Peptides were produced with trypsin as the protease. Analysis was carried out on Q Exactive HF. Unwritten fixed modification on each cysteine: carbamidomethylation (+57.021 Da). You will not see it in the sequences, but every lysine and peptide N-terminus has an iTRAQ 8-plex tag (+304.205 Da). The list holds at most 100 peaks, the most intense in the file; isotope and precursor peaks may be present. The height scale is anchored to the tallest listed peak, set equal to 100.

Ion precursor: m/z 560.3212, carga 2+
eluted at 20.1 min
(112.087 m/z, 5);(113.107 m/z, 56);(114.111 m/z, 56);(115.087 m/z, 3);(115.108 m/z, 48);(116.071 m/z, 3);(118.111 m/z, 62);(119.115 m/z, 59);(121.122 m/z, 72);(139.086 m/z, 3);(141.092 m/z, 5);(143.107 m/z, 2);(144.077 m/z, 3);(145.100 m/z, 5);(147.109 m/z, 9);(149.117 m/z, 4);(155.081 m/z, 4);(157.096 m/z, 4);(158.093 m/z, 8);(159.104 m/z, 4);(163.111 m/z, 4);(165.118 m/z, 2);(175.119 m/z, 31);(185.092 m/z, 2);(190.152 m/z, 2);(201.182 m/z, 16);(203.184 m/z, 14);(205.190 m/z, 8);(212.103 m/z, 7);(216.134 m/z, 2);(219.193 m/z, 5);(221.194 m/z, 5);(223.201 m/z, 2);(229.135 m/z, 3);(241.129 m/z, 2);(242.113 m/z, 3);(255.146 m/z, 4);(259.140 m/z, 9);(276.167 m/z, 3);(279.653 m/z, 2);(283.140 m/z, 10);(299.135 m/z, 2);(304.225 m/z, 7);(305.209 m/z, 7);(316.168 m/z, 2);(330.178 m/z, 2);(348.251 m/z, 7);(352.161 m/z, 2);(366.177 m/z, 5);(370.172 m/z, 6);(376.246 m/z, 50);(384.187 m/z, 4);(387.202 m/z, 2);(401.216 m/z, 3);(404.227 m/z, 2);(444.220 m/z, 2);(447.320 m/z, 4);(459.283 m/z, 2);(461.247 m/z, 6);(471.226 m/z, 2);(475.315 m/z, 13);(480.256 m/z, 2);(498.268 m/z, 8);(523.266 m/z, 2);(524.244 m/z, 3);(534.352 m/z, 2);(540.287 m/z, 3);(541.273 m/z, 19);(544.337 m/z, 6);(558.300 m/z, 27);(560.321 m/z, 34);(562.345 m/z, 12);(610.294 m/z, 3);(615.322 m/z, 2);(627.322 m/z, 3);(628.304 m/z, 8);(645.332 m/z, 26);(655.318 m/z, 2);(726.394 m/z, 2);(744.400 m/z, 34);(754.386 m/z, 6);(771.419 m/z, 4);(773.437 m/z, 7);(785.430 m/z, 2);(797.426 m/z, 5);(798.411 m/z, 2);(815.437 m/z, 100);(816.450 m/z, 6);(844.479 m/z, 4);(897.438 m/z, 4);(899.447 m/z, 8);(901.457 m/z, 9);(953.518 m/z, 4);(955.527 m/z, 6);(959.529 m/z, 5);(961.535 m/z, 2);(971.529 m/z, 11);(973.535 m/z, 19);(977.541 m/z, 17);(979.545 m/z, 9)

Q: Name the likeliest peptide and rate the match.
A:
#1 AVSPGGATR (confidence 0.99)

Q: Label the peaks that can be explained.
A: 112.087 -> immonium R-NH3; 113.107 -> reporter; 114.111 -> reporter; 115.108 -> reporter; 118.111 -> reporter; 119.115 -> reporter; 121.122 -> reporter; 155.081 -> int(PG); 157.096 -> int(SP-CO); 158.093 -> y1-NH3; 175.119 -> y1; 185.092 -> int(SP); 212.103 -> int(PGG); 242.113 -> int(SPG); 259.140 -> y2-NH3; 276.167 -> y2; 279.653 -> y6^2; 283.140 -> int(PGGA); 299.135 -> int(SPGG); 330.178 -> y3-NH3; 348.251 -> a1; 376.246 -> b1; 384.187 -> int(PGGAT); 387.202 -> y4-NH3; 404.227 -> y4; 444.220 -> y5-NH3; 447.320 -> a2; 461.247 -> y5; 475.315 -> b2; 534.352 -> a3; 540.287 -> y6-H2O; 541.273 -> y6-NH3; 544.337 -> b3-H2O; 558.300 -> y6; 560.321 -> precursor^2; 562.345 -> b3; 627.322 -> y7-H2O; 628.304 -> y7-NH3; 645.332 -> y7; 726.394 -> y8-H2O; 744.400 -> y8; 773.437 -> b6; 844.479 -> b7

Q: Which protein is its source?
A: Ubiquitin protein ligase E3 component n-recognin 4 (UBR4, A0A452FNZ8), residues 5067 to 5075; the same sequence is also encoded elsewhere (other genes: 1).

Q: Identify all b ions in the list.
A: b1, b2, b3, b6 and b7.

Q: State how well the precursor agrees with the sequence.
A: Compared with the calculated m/z (560.3248), the error amounts to -6.5 ppm.